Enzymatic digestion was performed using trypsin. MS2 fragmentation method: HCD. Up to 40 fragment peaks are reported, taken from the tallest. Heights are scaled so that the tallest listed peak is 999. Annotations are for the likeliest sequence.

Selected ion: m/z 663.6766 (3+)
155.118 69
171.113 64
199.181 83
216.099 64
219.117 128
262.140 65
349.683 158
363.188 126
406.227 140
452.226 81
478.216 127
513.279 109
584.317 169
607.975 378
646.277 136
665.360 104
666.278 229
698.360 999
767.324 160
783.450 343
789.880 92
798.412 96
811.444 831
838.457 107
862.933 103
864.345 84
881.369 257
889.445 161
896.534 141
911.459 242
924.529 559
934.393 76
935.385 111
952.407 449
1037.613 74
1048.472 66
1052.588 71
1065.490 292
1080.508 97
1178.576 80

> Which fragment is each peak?
  216.099 int(NT)
  262.140 y2
  349.683 b6^2
  363.188 y3
  406.227 b7^2
  478.216 y4
  513.279 b4
  584.317 b5
  666.278 y6
  698.360 b6
  767.324 y7
  783.450 a7
  811.444 b7
  864.345 y8-NH3
  881.369 y8
  896.534 a8
  924.529 b8
  934.393 y9-H2O
  935.385 y9-NH3
  952.407 y9
  1037.613 b9
  1048.472 y10-NH3
  1065.490 y10
  1178.576 y11

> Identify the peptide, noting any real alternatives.
RIENANILIANTGMDTDK (confidence 0.99)

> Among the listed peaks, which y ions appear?
y2, y3, y4, y6, y7, y8, y9, y10 and y11.

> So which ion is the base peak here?
The peak at m/z 698.360 is the ion b6, which here means the first 6 residues (RIENAN), charge 1+.

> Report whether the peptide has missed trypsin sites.
The missed-cleavage count is 1, with no cut after R1.

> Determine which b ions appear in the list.
b4, b5, b6, b7, b8 and b9.